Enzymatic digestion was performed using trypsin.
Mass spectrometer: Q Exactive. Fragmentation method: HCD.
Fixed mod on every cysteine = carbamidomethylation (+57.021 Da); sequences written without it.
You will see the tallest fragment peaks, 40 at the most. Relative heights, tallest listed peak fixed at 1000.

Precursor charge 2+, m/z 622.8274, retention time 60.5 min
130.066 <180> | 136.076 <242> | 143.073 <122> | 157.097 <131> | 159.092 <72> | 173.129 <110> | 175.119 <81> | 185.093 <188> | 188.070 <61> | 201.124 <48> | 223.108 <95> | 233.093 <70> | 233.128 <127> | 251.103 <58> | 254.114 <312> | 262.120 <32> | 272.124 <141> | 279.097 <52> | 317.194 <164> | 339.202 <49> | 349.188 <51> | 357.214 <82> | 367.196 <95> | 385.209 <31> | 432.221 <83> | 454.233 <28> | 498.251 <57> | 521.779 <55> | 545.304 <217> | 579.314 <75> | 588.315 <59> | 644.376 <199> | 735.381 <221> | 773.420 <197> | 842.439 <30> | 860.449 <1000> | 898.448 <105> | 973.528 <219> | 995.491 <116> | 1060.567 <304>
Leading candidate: SPSISEVIDAAR
Assignment confidence: 0.99
Molecular formula: C52H89N15O20 | Mass error: -0.5 ppm | Intensity explained: 68% | Bonds covered: 10 of 11 | Order not fixed by the main ion series: none
Assignments:
mz,ion
157.097,a2
173.129,int SI-CO
175.119,y1
185.093,b2
201.124,int SI
254.114,b3-H2O
272.124,b3
317.194,y3
357.214,a4
367.196,b4-H2O
385.209,b4
432.221,y4
454.233,b5-H2O
521.779,y10-H2O++
545.304,y5
579.314,y11++
644.376,y6
773.420,y7
842.439,y8-H2O
860.449,y8
973.528,y9
1060.567,y10